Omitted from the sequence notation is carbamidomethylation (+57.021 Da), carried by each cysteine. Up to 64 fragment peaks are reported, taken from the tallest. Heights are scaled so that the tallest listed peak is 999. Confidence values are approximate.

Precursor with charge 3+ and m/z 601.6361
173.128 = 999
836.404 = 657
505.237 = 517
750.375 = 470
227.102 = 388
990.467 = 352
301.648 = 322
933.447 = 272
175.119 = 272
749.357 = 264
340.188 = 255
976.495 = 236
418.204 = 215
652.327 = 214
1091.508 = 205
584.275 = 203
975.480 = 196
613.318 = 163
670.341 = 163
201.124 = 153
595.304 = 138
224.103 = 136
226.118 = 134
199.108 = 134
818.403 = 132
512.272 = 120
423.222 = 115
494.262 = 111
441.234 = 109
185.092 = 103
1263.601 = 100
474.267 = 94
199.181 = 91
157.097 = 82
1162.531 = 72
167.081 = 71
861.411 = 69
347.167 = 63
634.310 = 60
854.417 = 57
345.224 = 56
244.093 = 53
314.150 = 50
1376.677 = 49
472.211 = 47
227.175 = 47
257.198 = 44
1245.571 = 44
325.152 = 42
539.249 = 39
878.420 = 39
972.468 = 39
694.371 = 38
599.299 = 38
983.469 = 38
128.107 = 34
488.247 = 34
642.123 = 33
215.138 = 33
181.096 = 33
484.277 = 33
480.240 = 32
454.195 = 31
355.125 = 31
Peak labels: 175.119 y1+ +R; 347.167 y3+ +GD; 418.204 y4+ +A; 505.237 y5+ +S; 301.648 y6++ +P; 749.357 y7+ +F; 836.404 y8+ +S; 933.447 y9+ +P; 990.467 y10+ +G; 1091.508 y11+ +T; 1162.531 y12+ +A; 1263.601 y13+ +T; 1376.677 y14+ +L; 201.124 b2+ +SI; 584.275 y6-H2O+; 972.468 y10-H2O+; 1245.571 y13-H2O+; 694.371 b7-H2O+; 173.128 a2+; 157.097 int(PS-CO); 167.081 int(PS-H2O); 185.092 int(PS); 199.108 int(PE-CO); 215.138 int(LT); 227.102 int(PE); 244.093 int(AGD); 340.188 int(IPE); 441.234 int(PELT); 512.272 int(PELTA); 613.318 int(PELTAT)
Top hit: SIPELTATGPSFPSAGDR
How sure: high
Theoretical neutral mass: 1801.8846 Da
Matched intensity: 67%
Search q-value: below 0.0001
Precursor neutral mass: 1801.886 Da
Stretches of unproven order: S1-I2, P3-E4, G16-D17
Apparently also in the isolation window: LLEDAGVEPQFEEGIR (3+, m/z 601.30): 227.175 b2+; 345.224 y3+; 474.267 y4+; 599.299 b6+; 750.375 y6+

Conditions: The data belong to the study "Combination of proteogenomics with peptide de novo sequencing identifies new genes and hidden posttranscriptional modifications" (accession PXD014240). Sample from Sordaria macrospora. The proteins were cleaved with trypsin.